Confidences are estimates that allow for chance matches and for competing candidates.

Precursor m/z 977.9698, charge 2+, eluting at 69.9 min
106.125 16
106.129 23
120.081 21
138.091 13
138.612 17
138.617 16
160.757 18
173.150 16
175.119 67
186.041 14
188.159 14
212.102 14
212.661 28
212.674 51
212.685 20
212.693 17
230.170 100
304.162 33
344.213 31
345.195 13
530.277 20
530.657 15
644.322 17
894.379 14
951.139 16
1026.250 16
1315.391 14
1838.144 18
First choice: [TMT6plex]-NADNNSSAFTALSEER (0.90)
PTMs: a TMT 6/10/11-plex tag on the N-terminus; Formula: C77[13C]4H128N23[15N]O32; Error: +1.0 ppm; Explained intensity: 43%; Bonds covered: 5 of 15; Protein: Golgin subfamily B member 1 (GOLGB1, Q14789); Residues whose order the peaks leave open: A2-D3, N5-E14
Fragment matches:
whole tag 230.17
y1+ 175.12
y2+ 304.16
b1+ 344.21
immonium F 120.08
b3+ 530.28
b4+ 644.32

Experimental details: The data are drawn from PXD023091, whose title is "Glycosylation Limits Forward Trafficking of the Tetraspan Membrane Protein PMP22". Sample source (organism): Homo sapiens. The study asks how N-glycosylation and ER quality control factors limit plasma membrane trafficking of PMP22 and its Charcot-Marie-Tooth disease variants. Myc-tagged wild type, glycosylation-deficient N41Q and unstable L16P PMP22 were expressed in HEK293 cells and co-immunoprecipitated with anti-myc beads; interacting proteins were quantified by TMT 6-plex against mock (untagged) controls. Recorded for this sample: strain: HEK293; material: cell lysate; treatment: anti-myc co-immunoprecipitation (PMP22 bait); extract: anti-myc immunoprecipitate; method: TMT 6-plex, MudPIT LC-MS/MS. The protein sample was treated with trypsin for digestion. Tandem mass spectra were obtained by HCD.